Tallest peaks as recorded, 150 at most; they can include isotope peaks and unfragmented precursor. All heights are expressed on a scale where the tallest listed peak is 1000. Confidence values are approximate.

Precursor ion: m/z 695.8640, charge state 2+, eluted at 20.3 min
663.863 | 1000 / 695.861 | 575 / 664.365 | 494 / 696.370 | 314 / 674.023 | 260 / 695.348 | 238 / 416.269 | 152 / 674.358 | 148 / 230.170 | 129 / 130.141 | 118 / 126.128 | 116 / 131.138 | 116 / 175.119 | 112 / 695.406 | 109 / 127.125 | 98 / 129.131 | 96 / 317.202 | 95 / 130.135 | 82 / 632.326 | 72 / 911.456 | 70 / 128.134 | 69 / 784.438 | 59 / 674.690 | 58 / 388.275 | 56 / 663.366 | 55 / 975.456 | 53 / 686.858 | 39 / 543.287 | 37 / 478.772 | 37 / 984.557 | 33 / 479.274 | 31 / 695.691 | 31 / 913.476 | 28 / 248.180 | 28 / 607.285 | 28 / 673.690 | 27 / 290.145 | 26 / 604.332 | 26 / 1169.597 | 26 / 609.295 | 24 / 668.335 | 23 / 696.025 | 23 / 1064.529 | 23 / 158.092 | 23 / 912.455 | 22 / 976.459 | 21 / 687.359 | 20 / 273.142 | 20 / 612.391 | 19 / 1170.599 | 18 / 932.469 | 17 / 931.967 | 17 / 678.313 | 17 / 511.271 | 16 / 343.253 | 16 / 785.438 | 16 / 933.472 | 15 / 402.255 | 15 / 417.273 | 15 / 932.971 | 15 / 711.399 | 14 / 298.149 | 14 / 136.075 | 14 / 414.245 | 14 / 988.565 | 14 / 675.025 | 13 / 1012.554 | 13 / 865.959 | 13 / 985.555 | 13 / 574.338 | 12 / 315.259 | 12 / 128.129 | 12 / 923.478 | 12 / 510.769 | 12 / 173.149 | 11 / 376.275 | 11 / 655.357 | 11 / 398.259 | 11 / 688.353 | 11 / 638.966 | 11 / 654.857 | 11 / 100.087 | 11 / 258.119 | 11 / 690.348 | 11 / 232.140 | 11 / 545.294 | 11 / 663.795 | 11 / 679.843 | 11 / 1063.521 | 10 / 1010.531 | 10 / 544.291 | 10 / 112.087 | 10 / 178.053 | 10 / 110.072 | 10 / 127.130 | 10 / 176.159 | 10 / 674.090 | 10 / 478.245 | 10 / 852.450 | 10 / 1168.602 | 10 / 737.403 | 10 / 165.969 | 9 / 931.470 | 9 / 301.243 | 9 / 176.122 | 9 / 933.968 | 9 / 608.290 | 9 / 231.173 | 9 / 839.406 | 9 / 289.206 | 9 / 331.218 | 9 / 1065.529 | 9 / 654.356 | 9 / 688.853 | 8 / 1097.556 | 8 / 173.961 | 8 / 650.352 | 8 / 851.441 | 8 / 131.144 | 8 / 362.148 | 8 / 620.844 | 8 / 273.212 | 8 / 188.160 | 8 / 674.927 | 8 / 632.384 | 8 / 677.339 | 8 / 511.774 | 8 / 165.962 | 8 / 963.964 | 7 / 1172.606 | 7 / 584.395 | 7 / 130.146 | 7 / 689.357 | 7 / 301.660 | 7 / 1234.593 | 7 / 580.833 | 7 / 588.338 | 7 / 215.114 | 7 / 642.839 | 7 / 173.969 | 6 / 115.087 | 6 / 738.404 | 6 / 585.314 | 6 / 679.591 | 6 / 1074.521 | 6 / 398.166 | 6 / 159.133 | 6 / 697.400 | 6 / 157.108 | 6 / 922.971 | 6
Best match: (tmt)-SVPVGDEVM(ox)GR, firm, 99%
Molecular formula: C55[13C]4H100N15[15N]O20S
Theoretical neutral mass: 1389.7125 Da
Precursor mass error: +0.7 ppm
Matched intensity: 63%
Cleavages seen: 8 of 10
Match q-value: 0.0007
Species: Oceanidesulfovibrio marinus
Precursor neutral mass: 1389.713 Da
Labelled peaks: imm(R-NH3) (112.087); reporter ion (126.128); reporter ion (127.125); reporter ion (127.130); reporter ion (128.129); reporter ion (128.134); reporter ion (129.131); reporter ion (130.135); reporter ion (130.141); reporter ion (130.146); reporter ion (131.138); reporter ion (131.144); y1-H2O (157.108); y1-NH3 (158.092); y1 (175.119); y1 iso1 (176.122); y2-NH3 (215.114); intact tag (230.170); intact tag iso1 (231.173); y2 (232.140); a1 (289.206); b1 (317.202); y3-NH3 (362.148); a2 (388.275); b2-H2O (398.259); y4-CH4SO (414.245); b2 (416.269); b2 iso1 (417.273); y4 (478.245); y5-CH4SO (543.287); y5-CH4SO iso1 (544.291); a4 (584.395); y5 (607.285); y5 iso1 (608.290); b4 (612.391); prec-CH4SO++ (663.863); prec-CH4SO++ iso1 (664.365); prec-H2O++ (686.858); prec-H2O++ iso1 (687.359); prec++ (695.861); b6 (784.438); b6 iso1 (785.438); y9-CH4SO (911.456); y9-CH4SO iso1 (912.455); b7 (913.476); y9 (975.456); y9 iso1 (976.459); a8 (984.557); a8 iso1 (985.555); y10-CH4SO (1010.531); b8 (1012.554); y10 (1074.521)

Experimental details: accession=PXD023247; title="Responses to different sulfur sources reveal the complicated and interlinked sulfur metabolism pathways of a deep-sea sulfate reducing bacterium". Sample species: Oceanidesulfovibrio marinus. Conditions of this sample: run type: fraction series; strain: CS1; material: cells. The sample was digested using trypsin. The spectra come from Q Exactive Plus, and fragmentation was by HCD.